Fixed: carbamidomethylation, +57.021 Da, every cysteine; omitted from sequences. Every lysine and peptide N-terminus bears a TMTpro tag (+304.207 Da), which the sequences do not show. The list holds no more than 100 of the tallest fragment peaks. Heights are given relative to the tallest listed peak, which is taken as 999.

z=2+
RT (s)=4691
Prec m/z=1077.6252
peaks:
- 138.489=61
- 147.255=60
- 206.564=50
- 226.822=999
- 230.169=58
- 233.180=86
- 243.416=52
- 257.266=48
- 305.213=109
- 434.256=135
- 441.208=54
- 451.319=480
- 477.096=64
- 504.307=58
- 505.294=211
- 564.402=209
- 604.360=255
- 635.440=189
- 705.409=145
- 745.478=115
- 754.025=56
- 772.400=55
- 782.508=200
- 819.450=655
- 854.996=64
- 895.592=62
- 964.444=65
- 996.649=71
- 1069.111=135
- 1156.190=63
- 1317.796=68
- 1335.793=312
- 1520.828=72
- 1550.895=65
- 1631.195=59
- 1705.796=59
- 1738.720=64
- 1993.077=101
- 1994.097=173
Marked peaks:
ion	m/z
y1	451.32
y2	564.40
y3	635.44
y4	782.51
y5	895.59
y9	1335.79
y11	1550.90
b1	434.26
b2	505.29
b3	604.36
b4	705.41
b5	819.45
prec-NH3++	1069.11
internal TNPQ	441.21
intact tag	305.21
Best hit: Q[Deamidated]AVTNPQNTLFAIK
Reliability: 99%
Could also be: none found
PTMs: deamidation on Q1
Error: +0.8 ppm
Intensity explained: 55%
Bonds covered: 10 of 13
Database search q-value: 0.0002
Measured neutral mass: 2153.236 Da
Order not fixed by the main ion series: P6-T9

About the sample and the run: Proteins were proteolysed with trypsin. Note that the instrument was Orbitrap Fusion Lumos.